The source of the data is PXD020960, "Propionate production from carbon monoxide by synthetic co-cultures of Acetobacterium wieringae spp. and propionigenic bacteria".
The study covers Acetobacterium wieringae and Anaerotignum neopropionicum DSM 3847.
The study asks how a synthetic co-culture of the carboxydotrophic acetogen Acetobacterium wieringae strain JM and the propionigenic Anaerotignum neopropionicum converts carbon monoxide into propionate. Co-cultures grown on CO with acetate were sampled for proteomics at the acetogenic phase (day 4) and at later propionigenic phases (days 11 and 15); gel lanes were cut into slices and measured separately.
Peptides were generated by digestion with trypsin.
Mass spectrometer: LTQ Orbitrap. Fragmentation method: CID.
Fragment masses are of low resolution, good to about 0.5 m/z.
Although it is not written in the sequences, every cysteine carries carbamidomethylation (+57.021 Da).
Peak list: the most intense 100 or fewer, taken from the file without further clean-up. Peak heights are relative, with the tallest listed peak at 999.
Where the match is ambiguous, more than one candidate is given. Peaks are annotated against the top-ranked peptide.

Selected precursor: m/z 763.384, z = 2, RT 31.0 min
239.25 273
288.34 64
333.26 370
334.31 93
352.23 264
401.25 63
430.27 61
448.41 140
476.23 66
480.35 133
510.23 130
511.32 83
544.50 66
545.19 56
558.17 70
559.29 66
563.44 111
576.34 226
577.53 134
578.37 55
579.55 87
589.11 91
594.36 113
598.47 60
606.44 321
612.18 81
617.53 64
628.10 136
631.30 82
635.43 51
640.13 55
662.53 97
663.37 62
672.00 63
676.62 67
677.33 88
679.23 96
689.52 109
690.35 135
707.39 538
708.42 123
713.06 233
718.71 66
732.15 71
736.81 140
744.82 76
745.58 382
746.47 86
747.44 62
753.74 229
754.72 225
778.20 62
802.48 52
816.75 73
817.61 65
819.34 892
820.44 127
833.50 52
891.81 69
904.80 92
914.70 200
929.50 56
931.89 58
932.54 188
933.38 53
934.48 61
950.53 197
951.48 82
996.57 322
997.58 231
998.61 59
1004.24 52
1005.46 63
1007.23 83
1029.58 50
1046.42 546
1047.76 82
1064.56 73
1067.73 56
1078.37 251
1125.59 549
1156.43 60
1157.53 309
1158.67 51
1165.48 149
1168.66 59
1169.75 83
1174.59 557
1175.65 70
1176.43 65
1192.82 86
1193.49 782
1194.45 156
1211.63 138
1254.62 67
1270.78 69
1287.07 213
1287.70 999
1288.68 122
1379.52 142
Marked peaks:
- y2, 333.26
- y6, 819.34
- y7, 932.54
- y8, 1046.42
- y9, 1174.59
- y10, 1287.70
- y11^2, 713.06
- b2, 239.25
- b3, 352.23
- b4, 480.35
- b5, 594.36
- b6, 707.39
- b8, 950.53
- b10, 1193.49
- y3-18, 430.27
- y6-17, 802.48
- y8-17, 1029.58
- y9-17, 1157.53
- y4 or b5-18, 576.34
- b6-17 or b11^2, 690.35
- b6+i, 708.42
- y6+i, 820.44
- y7+i, 933.38
- b8+i, 951.48
- y9-17+i, 1158.67
- b10+i, 1194.45
- y10+i, 1288.68
Peptide: THIQNIGWQDWK
Match confidence: 99%
Formula: C70H100N20O19; Bonds covered: 8 of 11; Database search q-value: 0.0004